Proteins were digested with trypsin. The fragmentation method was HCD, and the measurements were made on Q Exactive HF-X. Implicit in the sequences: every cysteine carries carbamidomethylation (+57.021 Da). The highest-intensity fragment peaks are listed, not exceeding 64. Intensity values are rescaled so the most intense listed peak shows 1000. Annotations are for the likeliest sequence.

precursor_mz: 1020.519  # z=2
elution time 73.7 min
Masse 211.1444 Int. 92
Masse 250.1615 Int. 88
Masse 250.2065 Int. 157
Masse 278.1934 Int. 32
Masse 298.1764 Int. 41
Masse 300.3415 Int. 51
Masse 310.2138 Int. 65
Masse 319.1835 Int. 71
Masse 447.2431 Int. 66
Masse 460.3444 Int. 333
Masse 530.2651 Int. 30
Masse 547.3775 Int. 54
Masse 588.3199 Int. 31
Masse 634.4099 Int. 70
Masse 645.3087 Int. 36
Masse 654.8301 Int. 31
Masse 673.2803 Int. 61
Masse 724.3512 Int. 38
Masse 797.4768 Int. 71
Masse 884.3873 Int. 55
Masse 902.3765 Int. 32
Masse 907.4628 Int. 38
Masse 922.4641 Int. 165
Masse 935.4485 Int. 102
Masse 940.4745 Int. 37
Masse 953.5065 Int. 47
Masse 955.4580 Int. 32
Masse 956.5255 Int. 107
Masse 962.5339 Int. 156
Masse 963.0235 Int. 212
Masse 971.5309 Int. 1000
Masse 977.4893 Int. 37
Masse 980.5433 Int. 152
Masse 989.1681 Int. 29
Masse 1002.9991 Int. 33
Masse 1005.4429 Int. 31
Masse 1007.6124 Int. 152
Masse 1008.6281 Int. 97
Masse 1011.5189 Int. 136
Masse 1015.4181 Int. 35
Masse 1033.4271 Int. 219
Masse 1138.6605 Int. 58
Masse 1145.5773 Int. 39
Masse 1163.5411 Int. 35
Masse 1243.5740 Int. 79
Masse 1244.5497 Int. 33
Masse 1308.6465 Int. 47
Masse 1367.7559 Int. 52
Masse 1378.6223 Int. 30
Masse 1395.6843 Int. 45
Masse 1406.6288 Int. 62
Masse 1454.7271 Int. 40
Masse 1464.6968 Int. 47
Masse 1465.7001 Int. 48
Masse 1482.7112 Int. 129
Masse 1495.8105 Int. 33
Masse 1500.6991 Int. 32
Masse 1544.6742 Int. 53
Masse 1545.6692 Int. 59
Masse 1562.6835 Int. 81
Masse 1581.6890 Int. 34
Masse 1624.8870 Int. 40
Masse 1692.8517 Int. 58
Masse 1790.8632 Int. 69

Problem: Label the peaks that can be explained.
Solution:
* 250.2065 = y(2) +VK[Label:2H(4)]
* 460.3444 = y(4) +PI
* 547.3775 = y(5) +S
* 634.4099 = y(6) +S
* 797.4768 = y(7) +Y
* 1007.6124 = y(9) +PL
* 1138.6605 = y(10) +M
* 1367.7559 = y(12) +TQ
* 1495.8105 = y(14) +GA
* 1790.8632 = y(16) +S[Phospho]Q
* 250.1615 = b(2) +R[Label:13C(6)]S
* 673.2803 = b(6)
* 902.3765 = b(8) +TQ
* 1033.4271 = b(9) +M
* 1243.5740 = b(11) +PL
* 1406.6288 = b(12) +Y
* 319.1835 = b(3)-H3PO4
* 447.2431 = b(4)-H3PO4
* 884.3873 = b(8)-H2O
* 935.4485 = b(9)-H3PO4
* 1015.4181 = b(9)-H2O
* 1145.5773 = b(11)-H3PO4
* 1308.6465 = b(12)-H3PO4
* 654.8301 = b(12)-H3PO4^2
* 1395.6843 = b(13)-H3PO4
* 1482.7112 = b(14)-H3PO4
* 1562.6835 = b(14)-H2O
* 1692.8517 = b(16)-H3PO4
* 971.5309 = prec-H3PO4^2
* 1011.5189 = prec-H2O^2
* 211.1444 = PL internal
* 298.1764 = SPI internal
* 310.2138 = PIV internal

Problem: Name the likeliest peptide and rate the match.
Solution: R[Label:13C(6)]SS[Phospho]QGATQMPLYSSPIVK[Label:2H(4)] [85%] or R[Label:13C(6)]S[Phospho]SQGATQMPLYSSPIVK[Label:2H(4)] [10%]

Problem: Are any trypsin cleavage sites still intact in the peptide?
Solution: There are none.

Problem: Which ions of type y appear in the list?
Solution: y2, y4, y5, y6, y7, y9, y10, y12, y14 and y16.